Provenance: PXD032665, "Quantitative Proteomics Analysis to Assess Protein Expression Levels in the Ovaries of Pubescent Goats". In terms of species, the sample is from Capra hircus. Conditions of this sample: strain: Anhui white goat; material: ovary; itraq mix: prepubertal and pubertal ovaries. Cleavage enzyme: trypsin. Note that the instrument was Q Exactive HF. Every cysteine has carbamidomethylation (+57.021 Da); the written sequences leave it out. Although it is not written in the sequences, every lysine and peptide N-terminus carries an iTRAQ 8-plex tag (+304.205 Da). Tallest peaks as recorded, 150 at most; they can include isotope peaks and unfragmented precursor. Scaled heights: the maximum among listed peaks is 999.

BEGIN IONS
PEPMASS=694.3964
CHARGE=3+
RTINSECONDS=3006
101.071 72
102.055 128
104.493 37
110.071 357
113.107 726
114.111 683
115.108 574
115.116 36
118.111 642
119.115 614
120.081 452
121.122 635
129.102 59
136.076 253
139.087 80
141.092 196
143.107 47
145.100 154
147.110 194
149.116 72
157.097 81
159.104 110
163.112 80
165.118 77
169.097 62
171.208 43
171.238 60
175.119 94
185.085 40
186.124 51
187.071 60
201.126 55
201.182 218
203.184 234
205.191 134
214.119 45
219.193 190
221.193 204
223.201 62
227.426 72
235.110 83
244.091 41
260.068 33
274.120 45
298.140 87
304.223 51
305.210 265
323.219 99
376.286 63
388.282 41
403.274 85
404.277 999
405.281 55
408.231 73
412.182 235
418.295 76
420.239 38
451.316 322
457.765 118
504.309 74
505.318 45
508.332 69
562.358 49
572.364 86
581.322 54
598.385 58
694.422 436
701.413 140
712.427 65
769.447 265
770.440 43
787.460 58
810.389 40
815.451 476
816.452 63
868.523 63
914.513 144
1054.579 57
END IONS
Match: VPAENVLGEVGGGFK
Confidence: 0.99
PTMs: only the fixed ones | Intensity explained: 58% | Species: Capra hircus | Order not shown by the fragments: P2-A3, G8-E9
Assignments: b1 = 404.28; tag reporter = 113.11; tag reporter = 114.11; tag reporter = 118.11; tag reporter = 121.12; tag reporter = 119.12; tag reporter = 115.11; b5 = 815.45; y1 = 451.32; tag ion = 305.21; y5 = 769.45; internal-PAEN = 412.18; b6 = 914.51; b4 = 701.41; imm(E) = 102.06; internal-PAE = 298.14; b3 = 572.36; y4 = 712.43; b5 13C = 816.45; y6 = 868.52; a1 = 376.29; a5 = 787.46; y2 = 598.39; y8 = 1054.58; b1 13C = 405.28; internal-VGG = 214.12; tag reporter = 115.12